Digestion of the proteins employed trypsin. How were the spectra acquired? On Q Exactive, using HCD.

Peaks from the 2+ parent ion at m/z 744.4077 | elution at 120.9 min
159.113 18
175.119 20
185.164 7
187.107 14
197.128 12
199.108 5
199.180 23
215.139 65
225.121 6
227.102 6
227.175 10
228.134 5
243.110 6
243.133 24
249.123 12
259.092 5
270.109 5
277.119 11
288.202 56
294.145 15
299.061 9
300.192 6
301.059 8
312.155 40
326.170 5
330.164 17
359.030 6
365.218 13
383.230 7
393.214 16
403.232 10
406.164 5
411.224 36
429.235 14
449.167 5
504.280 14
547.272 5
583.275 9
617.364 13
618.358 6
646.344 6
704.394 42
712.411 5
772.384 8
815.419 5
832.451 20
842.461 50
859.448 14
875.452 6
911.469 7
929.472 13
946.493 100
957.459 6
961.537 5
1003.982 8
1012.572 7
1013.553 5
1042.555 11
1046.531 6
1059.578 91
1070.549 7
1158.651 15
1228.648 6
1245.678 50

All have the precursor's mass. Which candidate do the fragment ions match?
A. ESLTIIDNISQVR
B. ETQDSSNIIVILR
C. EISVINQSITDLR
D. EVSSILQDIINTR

C fits best.

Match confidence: 99%
Peak assignments: {"y8": 946.493, "y9": 1059.578, "a2": 215.139, "y2": 288.202, "y11": 1245.678, "y6": 704.394, "b3-H2O": 312.155, "b4-H2O": 411.224, "b2": 243.133, "y7": 832.451, "y1": 175.119, "int. SV-CO": 159.113, "b3": 330.164, "y10": 1158.651, "b4": 429.235, "int. SV": 187.107, "y4": 504.280, "y8-NH3": 929.472, "y5": 617.364, "y9-NH3": 1042.555, "y3": 403.232, "int. NQ": 243.110, "b2-H2O": 225.121, "y11-NH3": 1228.648, "int. ISV": 300.192, "int. IN": 228.134, "y7-NH3": 815.419}